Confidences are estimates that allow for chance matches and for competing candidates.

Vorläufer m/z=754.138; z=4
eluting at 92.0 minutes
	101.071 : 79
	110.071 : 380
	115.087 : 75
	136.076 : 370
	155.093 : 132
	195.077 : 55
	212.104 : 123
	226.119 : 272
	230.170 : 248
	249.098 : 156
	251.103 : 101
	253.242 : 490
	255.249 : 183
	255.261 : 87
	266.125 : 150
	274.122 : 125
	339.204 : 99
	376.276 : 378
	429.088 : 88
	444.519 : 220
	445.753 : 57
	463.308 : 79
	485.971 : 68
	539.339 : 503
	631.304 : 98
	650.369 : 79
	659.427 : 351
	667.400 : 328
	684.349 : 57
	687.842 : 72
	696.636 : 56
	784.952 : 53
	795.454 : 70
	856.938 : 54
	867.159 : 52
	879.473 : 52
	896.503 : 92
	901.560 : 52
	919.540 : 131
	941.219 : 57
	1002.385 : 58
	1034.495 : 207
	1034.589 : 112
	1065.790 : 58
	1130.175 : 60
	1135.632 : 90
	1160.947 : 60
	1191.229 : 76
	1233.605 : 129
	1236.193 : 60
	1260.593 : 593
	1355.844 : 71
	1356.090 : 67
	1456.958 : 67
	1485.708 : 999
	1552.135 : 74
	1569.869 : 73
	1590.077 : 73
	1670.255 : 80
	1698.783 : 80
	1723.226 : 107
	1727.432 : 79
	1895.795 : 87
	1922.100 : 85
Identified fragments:
imm(Q) 101.071
imm(H) 110.071
imm(Y) 136.076
int. PQ 226.119
whole tag 230.170
b(2)-NH3 249.098
b(2) 266.125
int. PQI 339.204
y(1) 376.276
y(2) 539.339
y(3)-NH3 650.369
y(3) 667.400
y(4) 795.454
y(5)-NH3 879.473
y(5) 896.503
b(9) 1034.495
b(11) 1260.593
b(13) 1485.708
Top hit: HQSEIRPGEPEPQILDYQTQQYK(+229.16) (confidence 0.90)
Modifications: a TMT 6/10/11-plex tag on K23
Molecular formula: C130[13C]4H206N35[15N]O43
Theoretical neutral mass: 3012.5144 Da
Bond coverage: 9 of 22
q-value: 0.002
Stretches of unproven order: H1-Q2, S3-E9, P10-E11, P12-Q13, I14-Q18

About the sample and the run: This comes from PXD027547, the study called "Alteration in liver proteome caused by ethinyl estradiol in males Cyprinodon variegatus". Organism(s): Cyprinodon variegatus. The sample: run type: fraction series; material: liver; sex: male; TMT mix: 5 ethinyl estradiol 100 ng/L pools and 5 solvent control (DMSO) pools; time: 7 days exposure. Protein cleavage by trypsin. Instrument = LTQ Orbitrap Elite.